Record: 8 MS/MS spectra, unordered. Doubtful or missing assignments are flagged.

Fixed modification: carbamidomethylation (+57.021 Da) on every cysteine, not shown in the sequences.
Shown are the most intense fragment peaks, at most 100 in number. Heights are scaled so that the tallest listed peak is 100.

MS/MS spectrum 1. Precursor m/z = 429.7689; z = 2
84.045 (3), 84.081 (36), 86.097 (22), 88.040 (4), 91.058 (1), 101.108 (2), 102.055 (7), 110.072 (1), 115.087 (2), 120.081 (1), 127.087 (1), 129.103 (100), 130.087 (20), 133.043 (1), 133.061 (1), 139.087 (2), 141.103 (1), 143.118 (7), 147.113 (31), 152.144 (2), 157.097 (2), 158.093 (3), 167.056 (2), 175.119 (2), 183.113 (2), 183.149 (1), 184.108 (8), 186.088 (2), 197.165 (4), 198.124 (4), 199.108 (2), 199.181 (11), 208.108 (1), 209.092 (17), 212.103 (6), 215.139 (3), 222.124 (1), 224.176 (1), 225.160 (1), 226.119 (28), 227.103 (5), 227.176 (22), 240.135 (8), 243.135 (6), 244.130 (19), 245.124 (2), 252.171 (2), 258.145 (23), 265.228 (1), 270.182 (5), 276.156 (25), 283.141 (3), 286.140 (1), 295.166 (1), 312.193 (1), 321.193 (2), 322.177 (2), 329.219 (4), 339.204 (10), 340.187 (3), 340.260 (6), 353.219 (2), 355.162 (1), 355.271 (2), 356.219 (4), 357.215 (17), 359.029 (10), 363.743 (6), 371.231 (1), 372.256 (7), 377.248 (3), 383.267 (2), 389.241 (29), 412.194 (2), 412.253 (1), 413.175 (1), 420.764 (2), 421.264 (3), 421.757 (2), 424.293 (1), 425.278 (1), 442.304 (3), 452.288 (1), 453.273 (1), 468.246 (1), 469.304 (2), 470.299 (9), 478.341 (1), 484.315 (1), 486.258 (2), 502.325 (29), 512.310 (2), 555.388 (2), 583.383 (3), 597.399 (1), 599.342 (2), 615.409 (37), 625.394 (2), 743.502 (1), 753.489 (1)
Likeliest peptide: N[Deamidated]KLLLEK
Confidence in the match: 0.99
Modifications: deamidation on N1 | Neutral mass: 857.523 Da
Ions assigned: 84.045 E-H2O immonium, 84.081 K-NH3 immonium, 86.097 L/I immonium, 88.040 a1, 101.108 K immonium, 102.055 E immonium, 129.103 y1-H2O, 130.087 y1-NH3, 147.113 y1, 199.181 int LL-CO, 215.139 int LE-CO, 226.119 b2-H2O, 227.103 b2-NH3, 227.176 int LL, 243.135 int LE, 244.130 b2, 258.145 y2-H2O, 276.156 y2, 329.219 a3, 339.204 b3-H2O, 340.187 b3-NH3, 340.260 int LLL, 355.271 int KLL, 356.219 int LLE, 357.215 b3, 363.743 y6-NH3^2+, 371.231 y3-H2O, 372.256 y6^2+, 389.241 y3, 420.764 parent-H2O^2+, 421.264 parent-H2O^2+ 13C, 442.304 a4, 452.288 b4-H2O, 453.273 b4-NH3, 469.304 int LLLE, 470.299 b4, 484.315 y4-H2O, 502.325 y4, 555.388 a5, 583.383 b5, 597.399 y5-H2O, 615.409 y5, 743.502 y6

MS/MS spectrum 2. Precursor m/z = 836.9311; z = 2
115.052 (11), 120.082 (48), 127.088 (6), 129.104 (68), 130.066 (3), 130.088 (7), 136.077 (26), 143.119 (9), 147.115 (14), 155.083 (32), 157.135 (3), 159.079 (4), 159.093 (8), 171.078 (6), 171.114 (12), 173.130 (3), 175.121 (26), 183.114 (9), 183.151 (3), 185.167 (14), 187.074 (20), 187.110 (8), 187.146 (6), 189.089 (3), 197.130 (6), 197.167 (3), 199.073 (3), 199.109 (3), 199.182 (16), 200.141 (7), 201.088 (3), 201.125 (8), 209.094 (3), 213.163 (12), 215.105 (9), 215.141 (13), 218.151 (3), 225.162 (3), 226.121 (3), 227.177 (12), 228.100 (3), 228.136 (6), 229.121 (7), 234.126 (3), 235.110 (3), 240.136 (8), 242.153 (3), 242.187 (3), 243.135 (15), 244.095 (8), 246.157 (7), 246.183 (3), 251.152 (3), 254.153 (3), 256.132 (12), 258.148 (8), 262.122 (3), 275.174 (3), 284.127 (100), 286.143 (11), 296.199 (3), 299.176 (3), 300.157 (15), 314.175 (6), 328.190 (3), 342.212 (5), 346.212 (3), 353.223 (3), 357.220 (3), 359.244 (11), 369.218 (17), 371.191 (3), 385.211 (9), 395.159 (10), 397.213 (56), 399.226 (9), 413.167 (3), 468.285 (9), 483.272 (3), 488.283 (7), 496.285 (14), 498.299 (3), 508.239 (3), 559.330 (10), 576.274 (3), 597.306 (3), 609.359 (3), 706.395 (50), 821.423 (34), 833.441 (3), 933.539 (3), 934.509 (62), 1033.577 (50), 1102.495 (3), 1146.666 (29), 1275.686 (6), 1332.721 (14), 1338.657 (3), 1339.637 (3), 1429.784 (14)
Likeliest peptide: [Acetyl]-AEPGELVLDFAELAR picked at isotope +1
Confidence in the match: 0.99
Modifications: acetylation on the N-terminus | Neutral mass: 1671.848 Da (M+1 peak)
Ions assigned: 120.082 F immonium, 175.121 y1, 215.105 a2, 246.157 y2, 284.127 int EPG, 300.157 int GEL, 314.175 int AEL, 328.190 int VLD, 342.212 y3-NH3, 359.244 y3, 385.211 int AELA, 397.213 int PGEL, 399.226 int GELV, 413.167 int EPGE, 488.283 y4, 496.285 int PGELV, 559.330 y5, 609.359 int PGELVL, 706.395 y6, 821.423 y7, 833.441 b8-H2O, 934.509 y8, 1033.577 y9, 1146.666 y10, 1275.686 y11, 1332.721 y12, 1429.784 y13

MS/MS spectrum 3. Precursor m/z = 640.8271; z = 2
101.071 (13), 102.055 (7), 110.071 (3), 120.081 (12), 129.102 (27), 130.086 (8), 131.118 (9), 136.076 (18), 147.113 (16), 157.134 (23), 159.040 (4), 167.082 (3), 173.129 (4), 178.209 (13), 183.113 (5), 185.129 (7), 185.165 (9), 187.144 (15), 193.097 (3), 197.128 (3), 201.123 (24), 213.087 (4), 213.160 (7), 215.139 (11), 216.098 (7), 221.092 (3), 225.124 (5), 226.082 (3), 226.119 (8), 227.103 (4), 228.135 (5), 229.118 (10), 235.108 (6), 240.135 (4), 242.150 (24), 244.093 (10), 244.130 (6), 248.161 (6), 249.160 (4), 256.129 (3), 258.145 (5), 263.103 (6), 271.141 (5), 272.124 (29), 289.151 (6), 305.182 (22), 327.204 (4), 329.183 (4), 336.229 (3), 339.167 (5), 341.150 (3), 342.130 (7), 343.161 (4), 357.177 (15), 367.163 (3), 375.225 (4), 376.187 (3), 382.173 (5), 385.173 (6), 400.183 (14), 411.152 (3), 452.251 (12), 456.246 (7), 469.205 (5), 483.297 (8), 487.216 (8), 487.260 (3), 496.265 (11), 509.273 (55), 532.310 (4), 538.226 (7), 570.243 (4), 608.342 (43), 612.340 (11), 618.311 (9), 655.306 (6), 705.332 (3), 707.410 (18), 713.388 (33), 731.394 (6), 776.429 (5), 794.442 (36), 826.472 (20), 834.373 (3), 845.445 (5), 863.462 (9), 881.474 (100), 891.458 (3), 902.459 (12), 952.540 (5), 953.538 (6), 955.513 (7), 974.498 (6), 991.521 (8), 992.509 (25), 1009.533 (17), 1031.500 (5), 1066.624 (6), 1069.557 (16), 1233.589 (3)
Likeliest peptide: [Acetyl]-DLQSSVVGFGTK picked at isotope +1
Confidence in the match: 0.75
Not ruled out: [Acetyl]-DLQ[Deamidated]SSVVGFGTK, probability 0.15
Neutral mass: 1279.640 Da (M+1 peak)
Ions assigned, taking the likeliest candidate: 101.071 Q immonium, 120.081 F immonium, 129.102 y1-H2O, 130.086 y1-NH3, 147.113 y1, 248.161 y2, 305.182 y3, 329.183 int LQS, 452.251 y4, 496.265 y10-H2O^2+, 509.273 y5, 608.342 y6, 707.410 y7, 776.429 y8-H2O, 794.442 y8, 863.462 y9-H2O, 881.474 y9, 991.521 y10-H2O, 992.509 y10-NH3, 1009.533 y10

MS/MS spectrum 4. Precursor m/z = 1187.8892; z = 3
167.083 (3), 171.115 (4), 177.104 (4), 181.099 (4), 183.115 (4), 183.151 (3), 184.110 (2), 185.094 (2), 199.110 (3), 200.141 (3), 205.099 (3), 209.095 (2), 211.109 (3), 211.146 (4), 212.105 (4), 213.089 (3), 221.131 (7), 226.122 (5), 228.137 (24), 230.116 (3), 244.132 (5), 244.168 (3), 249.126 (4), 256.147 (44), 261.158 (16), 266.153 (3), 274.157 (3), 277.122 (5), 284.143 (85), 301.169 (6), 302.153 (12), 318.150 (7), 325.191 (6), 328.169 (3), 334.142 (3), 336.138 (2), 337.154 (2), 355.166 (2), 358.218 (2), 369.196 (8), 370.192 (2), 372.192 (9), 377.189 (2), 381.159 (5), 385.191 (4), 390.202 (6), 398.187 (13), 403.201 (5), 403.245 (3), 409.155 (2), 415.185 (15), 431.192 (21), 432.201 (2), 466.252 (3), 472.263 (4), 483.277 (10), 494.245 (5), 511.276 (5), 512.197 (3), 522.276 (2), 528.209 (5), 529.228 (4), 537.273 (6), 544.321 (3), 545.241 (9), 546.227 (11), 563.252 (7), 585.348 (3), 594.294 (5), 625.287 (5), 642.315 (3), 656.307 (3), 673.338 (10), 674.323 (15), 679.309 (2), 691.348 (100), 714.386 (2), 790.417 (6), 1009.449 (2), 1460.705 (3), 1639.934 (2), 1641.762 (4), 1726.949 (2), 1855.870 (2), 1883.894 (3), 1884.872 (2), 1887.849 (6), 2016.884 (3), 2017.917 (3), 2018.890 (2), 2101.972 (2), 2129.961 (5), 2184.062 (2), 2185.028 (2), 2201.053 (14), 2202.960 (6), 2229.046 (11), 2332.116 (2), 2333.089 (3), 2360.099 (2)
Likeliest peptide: not identified
Neutral mass: 3560.646 Da

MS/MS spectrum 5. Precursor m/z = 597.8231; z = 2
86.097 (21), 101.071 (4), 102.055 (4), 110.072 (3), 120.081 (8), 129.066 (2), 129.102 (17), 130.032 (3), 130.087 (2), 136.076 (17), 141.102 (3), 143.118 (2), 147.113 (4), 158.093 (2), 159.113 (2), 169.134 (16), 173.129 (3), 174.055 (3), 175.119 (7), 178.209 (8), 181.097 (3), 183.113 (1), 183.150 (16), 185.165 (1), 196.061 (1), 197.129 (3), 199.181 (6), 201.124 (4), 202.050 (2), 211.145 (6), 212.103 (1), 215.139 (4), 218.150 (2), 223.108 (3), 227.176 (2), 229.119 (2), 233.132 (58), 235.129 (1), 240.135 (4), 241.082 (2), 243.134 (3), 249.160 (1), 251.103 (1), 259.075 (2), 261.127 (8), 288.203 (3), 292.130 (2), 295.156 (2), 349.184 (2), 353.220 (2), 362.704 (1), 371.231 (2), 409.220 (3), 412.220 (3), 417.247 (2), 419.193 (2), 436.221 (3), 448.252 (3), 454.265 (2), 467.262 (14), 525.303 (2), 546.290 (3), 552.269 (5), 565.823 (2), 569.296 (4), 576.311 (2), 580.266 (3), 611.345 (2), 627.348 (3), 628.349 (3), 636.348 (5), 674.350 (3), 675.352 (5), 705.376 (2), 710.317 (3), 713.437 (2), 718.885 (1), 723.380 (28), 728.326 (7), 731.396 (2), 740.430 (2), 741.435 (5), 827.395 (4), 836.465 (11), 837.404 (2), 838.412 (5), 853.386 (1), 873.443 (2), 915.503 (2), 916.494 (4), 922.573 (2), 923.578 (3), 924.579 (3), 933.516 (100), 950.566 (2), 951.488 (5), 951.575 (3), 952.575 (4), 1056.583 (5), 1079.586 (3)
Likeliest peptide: M[Oxidation]LPISNIFSR picked at isotope +1
Confidence in the match: 0.99
Modifications: oxidation on M1 | Neutral mass: 1193.632 Da (M+1 peak)
Ions assigned: 86.097 L/I immonium, 120.081 F immonium, 158.093 y1-NH3, 173.129 int IS-CO, 175.119 y1, 183.113 int IS-H2O, 183.150 int LP-CO, 197.129 b2-CH4SO, 201.124 int IS, 211.145 int LP, 233.132 a2, 261.127 b2, 409.220 y3, 412.220 int PISN, 467.262 y8^2+, 525.303 int PISNI, 636.348 y5, 705.376 y6-H2O, 723.380 y6, 836.465 y7, 915.503 y8-H2O, 916.494 y8-NH3, 933.516 y8

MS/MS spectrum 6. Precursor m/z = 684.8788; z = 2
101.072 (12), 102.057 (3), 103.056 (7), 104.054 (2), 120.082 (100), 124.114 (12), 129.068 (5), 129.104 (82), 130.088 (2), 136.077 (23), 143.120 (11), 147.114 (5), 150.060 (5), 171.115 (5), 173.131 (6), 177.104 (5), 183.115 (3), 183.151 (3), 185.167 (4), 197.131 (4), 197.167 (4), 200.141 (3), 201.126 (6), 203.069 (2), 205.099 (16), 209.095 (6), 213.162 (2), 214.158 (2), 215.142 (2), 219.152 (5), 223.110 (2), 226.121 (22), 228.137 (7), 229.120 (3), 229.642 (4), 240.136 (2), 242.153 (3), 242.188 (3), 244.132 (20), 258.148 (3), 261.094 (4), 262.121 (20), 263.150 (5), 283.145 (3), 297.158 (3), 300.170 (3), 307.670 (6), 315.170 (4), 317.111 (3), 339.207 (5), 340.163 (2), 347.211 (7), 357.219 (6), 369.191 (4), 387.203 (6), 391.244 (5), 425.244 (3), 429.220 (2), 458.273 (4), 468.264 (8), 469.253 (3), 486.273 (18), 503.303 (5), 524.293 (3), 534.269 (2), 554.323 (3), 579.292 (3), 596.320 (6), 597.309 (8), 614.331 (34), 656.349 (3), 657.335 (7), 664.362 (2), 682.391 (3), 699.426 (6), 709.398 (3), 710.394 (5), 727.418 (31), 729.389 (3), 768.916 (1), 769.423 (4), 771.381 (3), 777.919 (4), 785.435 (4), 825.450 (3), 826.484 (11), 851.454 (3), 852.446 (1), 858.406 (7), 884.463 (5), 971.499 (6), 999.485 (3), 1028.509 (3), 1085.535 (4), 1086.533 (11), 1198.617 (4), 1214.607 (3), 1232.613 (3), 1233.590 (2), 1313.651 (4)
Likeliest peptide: not identified
Neutral mass: 1367.743 Da

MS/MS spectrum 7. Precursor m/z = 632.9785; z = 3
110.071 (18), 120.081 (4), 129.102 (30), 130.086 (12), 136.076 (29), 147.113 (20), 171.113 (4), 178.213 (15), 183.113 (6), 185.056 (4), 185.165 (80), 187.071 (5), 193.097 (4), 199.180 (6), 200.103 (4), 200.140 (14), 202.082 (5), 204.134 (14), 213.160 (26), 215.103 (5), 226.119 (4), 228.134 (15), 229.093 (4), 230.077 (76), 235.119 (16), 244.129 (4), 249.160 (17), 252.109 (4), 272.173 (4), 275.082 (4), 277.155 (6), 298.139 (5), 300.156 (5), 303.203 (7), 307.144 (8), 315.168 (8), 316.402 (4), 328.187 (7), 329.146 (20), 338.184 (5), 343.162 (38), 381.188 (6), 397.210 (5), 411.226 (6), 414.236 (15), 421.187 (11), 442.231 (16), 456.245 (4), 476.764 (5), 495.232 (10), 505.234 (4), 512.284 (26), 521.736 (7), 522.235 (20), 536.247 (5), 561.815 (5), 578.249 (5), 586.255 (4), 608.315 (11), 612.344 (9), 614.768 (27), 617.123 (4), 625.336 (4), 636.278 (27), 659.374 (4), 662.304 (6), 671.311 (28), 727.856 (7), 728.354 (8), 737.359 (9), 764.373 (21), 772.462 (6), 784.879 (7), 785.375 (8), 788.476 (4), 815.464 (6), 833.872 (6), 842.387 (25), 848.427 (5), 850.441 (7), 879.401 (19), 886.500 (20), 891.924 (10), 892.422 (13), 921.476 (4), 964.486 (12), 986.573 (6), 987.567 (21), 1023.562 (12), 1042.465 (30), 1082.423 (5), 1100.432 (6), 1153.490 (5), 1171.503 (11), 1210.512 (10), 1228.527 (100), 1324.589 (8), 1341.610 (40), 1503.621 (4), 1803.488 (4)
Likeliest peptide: IVDNIIGEYDKNTGGCK picked at isotope +1
Confidence in the match: 0.99
Modifications: only the fixed ones | Neutral mass: 1895.914 Da (M+1 peak)
Ions assigned: 129.102 y1-H2O, 130.086 y1-NH3, 136.076 Y immonium, 147.113 y1, 171.113 int IG, 185.165 a2, 187.071 int GE, 200.140 int NI-CO, 202.082 int DN-CO, 213.160 b2, 215.103 int VD, 228.134 int NI, 230.077 int DN, 244.129 int DK, 275.082 int GGC, 300.156 int IGE, 307.144 y2, 328.187 b3, 329.146 int VDN, 343.162 int DNI, 414.236 a4, 421.187 y4, 442.231 b4, 456.245 int DNII, 521.736 y9^2+, 522.235 y5, 586.255 y10^2+, 614.768 y11^2+, 636.278 y6, 662.304 y12-H2O^2+, 671.311 y12^2+, 727.856 y13^2+, 728.354 y13^2+ 13C, 764.373 y7, 784.879 y14^2+, 785.375 y14^2+ 13C, 833.872 y15-NH3^2+, 842.387 y15^2+, 879.401 y8, 891.924 y16^2+, 892.422 y16^2+ 13C, 1042.465 y9, 1153.490 y10-H2O, 1171.503 y10, 1210.512 y11-H2O, 1228.527 y11, 1324.589 y12-NH3, 1341.610 y12

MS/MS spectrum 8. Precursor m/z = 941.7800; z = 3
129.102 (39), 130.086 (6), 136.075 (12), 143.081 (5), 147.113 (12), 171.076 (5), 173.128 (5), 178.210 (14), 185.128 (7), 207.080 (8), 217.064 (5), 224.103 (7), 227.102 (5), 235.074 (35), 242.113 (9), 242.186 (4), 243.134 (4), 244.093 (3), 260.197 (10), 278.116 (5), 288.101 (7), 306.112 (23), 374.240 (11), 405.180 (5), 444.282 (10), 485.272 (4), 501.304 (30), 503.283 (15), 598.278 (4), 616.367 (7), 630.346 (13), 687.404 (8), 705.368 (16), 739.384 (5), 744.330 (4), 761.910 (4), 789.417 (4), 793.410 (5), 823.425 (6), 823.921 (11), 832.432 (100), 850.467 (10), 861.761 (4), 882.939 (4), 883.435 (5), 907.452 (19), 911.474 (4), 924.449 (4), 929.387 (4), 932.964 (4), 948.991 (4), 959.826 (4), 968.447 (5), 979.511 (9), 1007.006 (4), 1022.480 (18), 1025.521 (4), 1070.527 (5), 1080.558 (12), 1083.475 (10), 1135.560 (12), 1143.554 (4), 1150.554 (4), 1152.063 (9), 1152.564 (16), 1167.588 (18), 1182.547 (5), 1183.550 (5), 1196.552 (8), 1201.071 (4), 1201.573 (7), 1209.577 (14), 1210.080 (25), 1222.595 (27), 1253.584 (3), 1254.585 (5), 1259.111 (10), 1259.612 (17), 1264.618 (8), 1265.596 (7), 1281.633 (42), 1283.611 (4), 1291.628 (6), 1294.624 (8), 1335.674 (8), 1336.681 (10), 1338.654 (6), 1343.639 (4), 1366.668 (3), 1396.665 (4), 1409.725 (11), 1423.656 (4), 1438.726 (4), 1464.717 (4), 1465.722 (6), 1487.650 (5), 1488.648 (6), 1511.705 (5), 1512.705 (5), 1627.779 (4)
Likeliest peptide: M[Oxidation]SAVDYQDRIYEISLDNYEGPSIK picked at isotope +1
Confidence in the match: 0.99
Modifications: oxidation on M1 | Neutral mass: 2822.318 Da (M+1 peak)
Ions assigned: 129.102 y1-H2O, 130.086 y1-NH3, 136.075 Y immonium, 147.113 y1, 171.076 b2-CH4SO, 207.080 a2, 217.064 b2-H2O, 235.074 b2, 242.113 b3-CH4SO, 242.186 y2-H2O, 260.197 y2, 278.116 a3, 288.101 b3-H2O, 306.112 b3, 405.180 b4, 444.282 y4, 501.304 y5, 598.278 b10^2+, 630.346 y6, 744.330 b12^2+, 793.410 y7, 907.452 y8, 948.991 y16^2+, 1022.480 y9, 1070.527 y18^2+, 1135.560 y10, 1143.554 y19-NH3^2+, 1152.063 y19^2+, 1152.564 y19^2+ 13C, 1201.071 y20-NH3^2+, 1201.573 y20-NH3^2+ 13C, 1209.577 y20^2+, 1210.080 y20^2+ 13C, 1222.595 y11, 1259.111 y21^2+, 1259.612 y21^2+ 13C, 1294.624 y22^2+, 1335.674 y12, 1336.681 y12 13C, 1423.656 b12-CH4SO, 1464.717 y13, 1465.722 y13 13C, 1487.650 b12, 1488.648 b12 13C, 1627.779 y14

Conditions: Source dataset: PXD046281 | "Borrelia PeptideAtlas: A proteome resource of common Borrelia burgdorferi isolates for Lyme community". The sample comes from Borreliella burgdorferi. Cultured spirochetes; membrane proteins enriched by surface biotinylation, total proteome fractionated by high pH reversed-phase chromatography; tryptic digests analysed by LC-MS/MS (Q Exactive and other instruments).